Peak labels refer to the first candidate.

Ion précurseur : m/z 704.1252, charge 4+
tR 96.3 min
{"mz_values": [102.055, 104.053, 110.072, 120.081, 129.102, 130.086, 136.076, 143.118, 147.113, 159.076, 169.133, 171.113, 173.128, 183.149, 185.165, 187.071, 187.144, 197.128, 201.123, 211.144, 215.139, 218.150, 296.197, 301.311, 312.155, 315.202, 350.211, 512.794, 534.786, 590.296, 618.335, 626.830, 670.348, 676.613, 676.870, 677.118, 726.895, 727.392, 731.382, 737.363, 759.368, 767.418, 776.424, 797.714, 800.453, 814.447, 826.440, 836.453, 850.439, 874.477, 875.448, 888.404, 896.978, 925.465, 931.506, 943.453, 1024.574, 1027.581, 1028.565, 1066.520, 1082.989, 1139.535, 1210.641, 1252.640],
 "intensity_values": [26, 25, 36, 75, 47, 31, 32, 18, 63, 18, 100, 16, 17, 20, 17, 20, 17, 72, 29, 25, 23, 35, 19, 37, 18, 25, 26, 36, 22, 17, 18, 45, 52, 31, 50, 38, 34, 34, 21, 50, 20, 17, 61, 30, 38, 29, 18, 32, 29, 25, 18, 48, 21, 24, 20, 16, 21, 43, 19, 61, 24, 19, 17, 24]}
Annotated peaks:
| m/z | ion |
|---|---|
| 102.06 | imm(E) |
| 110.07 | imm(H) |
| 120.08 | imm(F) |
| 129.10 | y1-H2O |
| 130.09 | y1-NH3 |
| 147.11 | y1 |
| 201.12 | y2-NH3 |
| 218.15 | y2 |
| 296.20 | internal PVV |
| 312.16 | internal DPV |
| 534.79 | y10++ |
| 590.30 | b5 |
| 626.83 | y12++ |
| 670.35 | y13++ |
| 726.90 | y14++ |
| 727.39 | y14++ isotope |
| 731.38 | y7 |
| 737.36 | b6 |
| 767.42 | y15-H2O++ |
| 776.42 | y15++ |
| 850.44 | b7 |
| 874.48 | y17++ |
| 931.51 | y9 |
| 1066.52 | b9 |
| 1252.64 | y12 |
Possible sequences:
  KFEQGFITDPVVLSPSHTVGDVLEAK: almost certain
Elemental formula: C128H201N31O40 | Monoisotopic mass: 2812.4647 Da | Precursor error: +2.5 ppm | Intensity explained: 44% | Organism: Mus musculus | Neutral mass: 2812.472 Da | Order not shown by the fragments: K1-G5, T8-D9, P10-V11, P15-S16, T18-V19, G20-E24
Likely co-fragmented peptide: DTRSLGEEPVGGLGSLLDPAK/3 at m/z 704.37, with y3 315.20, b7 759.37, y8 800.45, b8 888.40, y11 1027.58

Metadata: The sample comes from Mus musculus. Conditions of this sample: strain: C57BL/10J; extract: SDS lysate, MED FASP LysC and trypsin digest. The digest was prepared with trypsin. Run on Q Exactive HF, fragmented with HCD.